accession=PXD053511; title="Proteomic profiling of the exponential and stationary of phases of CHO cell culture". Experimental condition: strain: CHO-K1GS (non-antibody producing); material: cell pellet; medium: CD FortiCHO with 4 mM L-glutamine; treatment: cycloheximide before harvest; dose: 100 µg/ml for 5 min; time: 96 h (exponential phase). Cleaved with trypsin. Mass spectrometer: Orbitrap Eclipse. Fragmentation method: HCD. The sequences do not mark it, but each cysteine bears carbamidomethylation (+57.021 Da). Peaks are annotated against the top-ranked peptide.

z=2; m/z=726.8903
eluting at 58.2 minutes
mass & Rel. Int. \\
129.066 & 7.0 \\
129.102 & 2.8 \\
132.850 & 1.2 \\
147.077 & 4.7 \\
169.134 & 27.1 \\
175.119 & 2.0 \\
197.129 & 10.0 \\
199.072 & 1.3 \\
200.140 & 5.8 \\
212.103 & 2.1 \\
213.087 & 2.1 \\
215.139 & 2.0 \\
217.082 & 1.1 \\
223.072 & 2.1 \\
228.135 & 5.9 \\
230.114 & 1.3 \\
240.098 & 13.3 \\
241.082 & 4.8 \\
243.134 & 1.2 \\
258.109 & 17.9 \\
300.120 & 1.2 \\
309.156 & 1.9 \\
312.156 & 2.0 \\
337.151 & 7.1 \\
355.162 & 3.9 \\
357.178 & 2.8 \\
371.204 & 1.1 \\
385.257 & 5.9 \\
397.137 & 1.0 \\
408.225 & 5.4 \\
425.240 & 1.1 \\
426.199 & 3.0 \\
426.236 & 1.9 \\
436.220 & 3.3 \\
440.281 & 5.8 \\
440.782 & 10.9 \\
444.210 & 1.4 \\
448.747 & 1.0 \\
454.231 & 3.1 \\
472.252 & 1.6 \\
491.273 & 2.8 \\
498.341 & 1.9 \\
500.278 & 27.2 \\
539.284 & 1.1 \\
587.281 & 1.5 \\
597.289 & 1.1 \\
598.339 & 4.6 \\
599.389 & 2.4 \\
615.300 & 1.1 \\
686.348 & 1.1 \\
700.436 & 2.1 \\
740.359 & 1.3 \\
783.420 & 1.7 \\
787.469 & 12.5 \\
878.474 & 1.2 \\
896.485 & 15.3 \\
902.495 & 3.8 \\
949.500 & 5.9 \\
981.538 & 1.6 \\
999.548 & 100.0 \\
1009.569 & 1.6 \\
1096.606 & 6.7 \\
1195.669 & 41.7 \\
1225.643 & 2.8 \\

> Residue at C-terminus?
R = arginine.

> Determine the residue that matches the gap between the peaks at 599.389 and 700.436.
Taking the difference yields 101.047, in agreement with threonine (T), residue mass 101.048.

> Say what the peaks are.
{"internal PV-CO": 169.134, "y1": 175.119, "internal PV": 197.129, "internal PD": 213.087, "internal TL": 215.139, "a2": 230.114, "b2-H2O": 240.098, "b2-NH3": 241.082, "b2": 258.109, "internal PDS": 300.120, "internal VPD": 312.156, "b3-H2O": 337.151, "b3": 355.162, "y3": 385.257, "a4": 426.236, "b4-H2O": 436.220, "b4": 454.231, "y9-H2O++": 491.273, "y4": 498.341, "y9++": 500.278, "internal PVPDST": 597.289, "y11++": 598.339, "y5": 599.389, "internal PDSTTL": 615.300, "y6": 700.436, "y7": 787.469, "y8": 902.495, "y9-H2O": 981.538, "y9": 999.548, "y11": 1195.669}

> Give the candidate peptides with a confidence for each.
EQPVPDSTTLPLR (99%)